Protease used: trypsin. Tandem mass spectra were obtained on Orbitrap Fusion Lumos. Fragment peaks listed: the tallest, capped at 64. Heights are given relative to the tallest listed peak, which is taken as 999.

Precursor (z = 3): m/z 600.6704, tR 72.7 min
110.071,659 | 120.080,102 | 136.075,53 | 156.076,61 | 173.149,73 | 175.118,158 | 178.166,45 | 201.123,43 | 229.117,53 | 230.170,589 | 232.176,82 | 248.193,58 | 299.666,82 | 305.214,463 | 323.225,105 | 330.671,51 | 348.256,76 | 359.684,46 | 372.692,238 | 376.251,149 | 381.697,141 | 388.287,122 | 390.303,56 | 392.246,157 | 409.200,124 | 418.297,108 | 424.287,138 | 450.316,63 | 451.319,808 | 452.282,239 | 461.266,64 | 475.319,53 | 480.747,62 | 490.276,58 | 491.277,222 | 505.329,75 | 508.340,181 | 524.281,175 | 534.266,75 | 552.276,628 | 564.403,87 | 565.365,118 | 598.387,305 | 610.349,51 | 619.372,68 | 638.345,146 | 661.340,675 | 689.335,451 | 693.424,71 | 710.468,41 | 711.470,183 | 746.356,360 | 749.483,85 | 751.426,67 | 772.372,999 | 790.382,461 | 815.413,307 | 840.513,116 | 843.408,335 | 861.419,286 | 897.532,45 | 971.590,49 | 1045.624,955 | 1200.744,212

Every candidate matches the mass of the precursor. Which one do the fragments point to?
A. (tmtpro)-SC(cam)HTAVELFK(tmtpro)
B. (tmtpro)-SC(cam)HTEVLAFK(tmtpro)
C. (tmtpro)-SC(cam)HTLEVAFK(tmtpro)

Pick A, (tmtpro)-SC(cam)HTAVELFK(tmtpro). The b and y ions that match come to 10 for A, 6 for B and 7 for C.

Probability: 0.99
Marked peaks:
110.071	imm. H
120.080	imm. F
201.123	int(VE-CO)
229.117	int(VE)
305.214	cleaved tag
392.246	b1
451.319	y1
480.747	b6^2
524.281	a2
534.266	b2-H2O
552.276	b2
598.387	y2
661.340	a3
689.335	b3
711.470	y3
772.372	b4-H2O
790.382	b4
840.513	y4
843.408	b5-H2O
861.419	b5